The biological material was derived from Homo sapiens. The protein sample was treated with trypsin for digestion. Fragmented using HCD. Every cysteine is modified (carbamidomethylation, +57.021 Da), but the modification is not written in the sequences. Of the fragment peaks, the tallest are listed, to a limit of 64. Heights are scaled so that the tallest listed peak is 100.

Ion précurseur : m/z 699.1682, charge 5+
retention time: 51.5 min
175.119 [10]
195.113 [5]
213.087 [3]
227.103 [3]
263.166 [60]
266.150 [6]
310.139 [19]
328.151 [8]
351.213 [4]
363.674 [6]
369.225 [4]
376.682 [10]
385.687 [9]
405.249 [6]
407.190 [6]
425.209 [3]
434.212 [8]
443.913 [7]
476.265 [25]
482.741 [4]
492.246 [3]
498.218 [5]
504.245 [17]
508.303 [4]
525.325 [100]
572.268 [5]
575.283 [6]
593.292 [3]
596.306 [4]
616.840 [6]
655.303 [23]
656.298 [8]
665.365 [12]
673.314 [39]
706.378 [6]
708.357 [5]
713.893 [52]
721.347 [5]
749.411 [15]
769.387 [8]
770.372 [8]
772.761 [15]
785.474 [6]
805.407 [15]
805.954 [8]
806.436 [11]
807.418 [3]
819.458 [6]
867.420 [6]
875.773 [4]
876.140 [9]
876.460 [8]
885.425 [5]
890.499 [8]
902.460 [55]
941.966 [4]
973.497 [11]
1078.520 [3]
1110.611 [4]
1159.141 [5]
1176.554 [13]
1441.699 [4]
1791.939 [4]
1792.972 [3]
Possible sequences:
#1 KQDAETPPPPDPPAPETLLAPPPLPSTPDPPRR (probable, 90%)
Modifications: none
Elemental formula: C157H247N41O49
Backbone bonds with an ion: 14 of 32
Species: Homo sapiens
Order not fixed by the main ion series: K1-E5, P10-D11, P12-A14, P15-L18, P23-D29, P30-R32
Annotated peaks:
mz,ion
525.33,y4+
263.17,y4++
713.89,y13++
673.31,b6+
476.27,y13+++
655.30,b6-H2O+
310.14,int PPD
504.25,int PPPPD
749.41,y14++
772.76,y22+++
1176.55,b11+
665.37,y12++
376.68,b7-H2O++
175.12,y1+
385.69,b7++
434.21,b8++
328.15,int ETP
770.37,b7+
805.95,y15++
443.91,y12+++
266.15,int PPA
867.42,b8+
575.28,int PPDPPA
407.19,int PPPD
405.25,int PPPL
616.84,y11++
498.22,int PSTPD
572.27,b5+
195.11,int PP
721.35,b14++
351.21,int PPR
482.74,b9++
1441.70,b14+
508.30,y4-NH3+
227.10,int PE
593.29,int PPAPET
425.21,b4-H2O+
492.25,int PPAPE
213.09,int PD